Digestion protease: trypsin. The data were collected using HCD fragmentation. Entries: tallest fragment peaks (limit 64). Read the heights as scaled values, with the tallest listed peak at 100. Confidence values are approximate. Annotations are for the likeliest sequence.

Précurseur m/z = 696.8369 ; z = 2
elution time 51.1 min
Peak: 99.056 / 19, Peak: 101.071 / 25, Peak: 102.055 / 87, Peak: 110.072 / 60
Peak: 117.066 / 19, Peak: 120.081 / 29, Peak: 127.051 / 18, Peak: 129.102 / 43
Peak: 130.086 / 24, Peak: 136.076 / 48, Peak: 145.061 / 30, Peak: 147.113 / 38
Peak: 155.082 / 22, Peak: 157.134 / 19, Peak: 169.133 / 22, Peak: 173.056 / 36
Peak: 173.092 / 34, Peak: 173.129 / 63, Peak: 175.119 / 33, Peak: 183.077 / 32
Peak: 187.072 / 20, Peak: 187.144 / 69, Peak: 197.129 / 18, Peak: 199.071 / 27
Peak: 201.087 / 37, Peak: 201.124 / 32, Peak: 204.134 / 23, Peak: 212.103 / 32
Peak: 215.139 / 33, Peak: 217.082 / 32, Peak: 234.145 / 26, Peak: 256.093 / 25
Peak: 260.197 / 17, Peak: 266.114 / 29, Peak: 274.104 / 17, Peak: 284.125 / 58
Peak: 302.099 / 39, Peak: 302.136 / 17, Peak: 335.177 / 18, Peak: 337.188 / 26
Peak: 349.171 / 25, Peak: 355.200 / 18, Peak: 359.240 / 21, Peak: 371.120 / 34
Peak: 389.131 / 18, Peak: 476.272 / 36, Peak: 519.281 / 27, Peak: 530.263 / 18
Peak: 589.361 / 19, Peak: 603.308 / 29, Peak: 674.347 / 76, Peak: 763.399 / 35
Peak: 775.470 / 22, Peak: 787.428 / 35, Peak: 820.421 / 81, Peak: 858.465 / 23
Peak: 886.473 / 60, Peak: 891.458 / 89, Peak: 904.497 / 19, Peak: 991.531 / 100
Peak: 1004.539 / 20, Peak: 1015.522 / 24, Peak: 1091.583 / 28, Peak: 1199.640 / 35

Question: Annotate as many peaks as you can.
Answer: {"y1 +K": 147.113, "y2 +S": 234.145, "y3 +D": 349.171, "y5 +GL": 519.281, "y7 +PF": 763.399, "y8 +G": 820.421, "y9 +A": 891.458, "y10 +L": 1004.539, "y11 +S": 1091.583, "b2 +DG": 173.056, "b3 +E": 302.099, "b4 +S": 389.131, "y1-H2O": 129.102, "y1-NH3": 130.086, "b4-H2O": 371.120, "a2": 145.061, "a3": 274.104, "internal PFGLD": 530.263, "Imm-E": 102.055, "Imm-F": 120.081}

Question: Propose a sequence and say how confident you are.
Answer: DGESLAGPFGLDSK (very strong, 99%)
Probably co-isolated: EATVSESVLSELK (2+, m/z 696.37): b2 201.087, y2 260.197, b3 302.136, y4 476.272, y8 904.497, y9 991.531